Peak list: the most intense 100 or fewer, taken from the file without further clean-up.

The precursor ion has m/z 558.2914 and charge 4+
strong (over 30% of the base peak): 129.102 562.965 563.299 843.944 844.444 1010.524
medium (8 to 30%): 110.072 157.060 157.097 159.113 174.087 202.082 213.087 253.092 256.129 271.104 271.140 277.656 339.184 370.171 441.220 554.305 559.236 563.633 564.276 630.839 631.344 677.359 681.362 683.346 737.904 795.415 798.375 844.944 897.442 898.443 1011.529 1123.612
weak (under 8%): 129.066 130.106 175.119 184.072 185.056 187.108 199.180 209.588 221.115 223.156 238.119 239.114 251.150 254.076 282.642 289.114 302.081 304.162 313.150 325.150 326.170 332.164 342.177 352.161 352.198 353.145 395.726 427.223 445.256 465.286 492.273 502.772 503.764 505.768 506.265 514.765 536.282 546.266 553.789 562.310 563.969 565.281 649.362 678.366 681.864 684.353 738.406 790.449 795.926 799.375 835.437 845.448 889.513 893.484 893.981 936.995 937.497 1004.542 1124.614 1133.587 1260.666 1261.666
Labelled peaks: {"175.12": "y1", "304.16": "y2", "441.22": "y3", "221.12": "y3^2", "554.31": "y4", "277.66": "y4^2", "683.35": "y5", "342.18": "y5^2", "798.38": "y6", "897.44": "y7", "1010.52": "y8", "505.77": "y8^2", "1123.61": "y9", "562.31": "y9^2", "1260.67": "y10", "630.84": "y10^2", "681.36": "y11^2", "737.90": "y12^2", "492.27": "y12^3", "795.42": "y13^2", "843.94": "y14^2", "562.97": "y14^3", "893.48": "y15^2", "937.00": "y16^2", "157.10": "b2", "271.14": "b3", "835.44": "y14-NH3^2", "129.10": "a2", "553.79": "parent-H2O^4", "159.11": "int SV-CO", "174.09": "int NS-CO", "184.07": "int NS-H2O", "187.11": "int SV", "202.08": "int NS", "213.09": "int PD", "223.16": "int HI-CO", "239.11": "int TH", "251.15": "int HI", "271.10": "int NSS-H2O", "289.11": "int NSS", "326.17": "int PDI", "352.20": "int ITH", "465.29": "int ITHI", "564.28": "int PDITH", "677.36": "int PDITHI", "110.07": "Imm-H", "130.11": "a2 13C", "506.27": "y8^2 13C", "563.30": "y14^3 13C", "563.63": "y14^3 13C2", "563.97": "y14^3 13C3", "565.28": "int PDITH 13C", "631.34": "y10^2 13C", "678.37": "int PDITHI 13C", "681.86": "y11^2 13C", "684.35": "y5 13C", "738.41": "y12^2 13C", "799.38": "y6 13C", "844.44": "y14^2 13C", "844.94": "y14^2 13C2", "845.45": "y14^2 13C3", "893.98": "y15^2 13C", "898.44": "y7 13C", "937.50": "y16^2 13C", "1011.53": "y8 13C", "1124.61": "y9 13C", "1261.67": "y10 13C"}
Call: GVNSSVPDITHIIVDEIHER
Probability: 0.99
Molecular formula: C96H156N28O33 | Precursor error: -1.1 ppm | Share of listed intensity explained: 85% | Bonds covered: 18 of 19 | Observed mass: 2229.136 Da | Order not fixed by the main ion series: G1-V2

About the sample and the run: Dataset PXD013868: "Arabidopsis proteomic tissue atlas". Organism of origin: Arabidopsis thaliana. Conditions of this sample: strain: Columbia-0; genotype: wild type. The protease here was trypsin. Tandem mass spectra were obtained on Q Exactive HF by means of HCD fragmentation.